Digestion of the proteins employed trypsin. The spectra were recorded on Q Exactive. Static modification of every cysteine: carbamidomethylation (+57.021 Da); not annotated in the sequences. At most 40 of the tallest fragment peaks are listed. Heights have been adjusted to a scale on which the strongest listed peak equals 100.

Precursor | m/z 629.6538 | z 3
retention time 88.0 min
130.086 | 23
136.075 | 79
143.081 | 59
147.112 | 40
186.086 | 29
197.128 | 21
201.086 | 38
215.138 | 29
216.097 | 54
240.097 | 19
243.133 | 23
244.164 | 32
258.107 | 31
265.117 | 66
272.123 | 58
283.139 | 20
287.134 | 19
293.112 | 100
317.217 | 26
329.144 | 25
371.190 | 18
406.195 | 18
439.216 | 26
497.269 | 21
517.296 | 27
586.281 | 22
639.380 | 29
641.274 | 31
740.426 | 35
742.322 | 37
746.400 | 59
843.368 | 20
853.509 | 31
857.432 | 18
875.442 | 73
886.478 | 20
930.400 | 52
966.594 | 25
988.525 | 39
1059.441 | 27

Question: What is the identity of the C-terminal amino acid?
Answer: K, lysine.

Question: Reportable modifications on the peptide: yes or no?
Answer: None.

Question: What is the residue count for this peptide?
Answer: It has 18 residues.

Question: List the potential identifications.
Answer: SQAEGLGQQLETQAEGIK (confidence 0.99)

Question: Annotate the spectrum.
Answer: [(130.086, "y1-17"), (147.112, "y1"), (216.097, "b2"), (240.097, "internal AEG-18"), (258.107, "internal AEG"), (287.134, "b3"), (317.217, "y3"), (329.144, "internal QAE"), (371.190, "internal QLE"), (517.296, "y5"), (586.281, "b6"), (746.400, "y7"), (857.432, "y8-18"), (875.442, "y8"), (988.525, "y9")]
Likely also present: AAEIAEQLESTTSDYEK, charge 3, m/z 628.96; its peaks: b2 143.081, b3 272.123, y3 439.216, y5 641.274, y6 742.322, y7 843.368, y8 930.400, y9 1059.441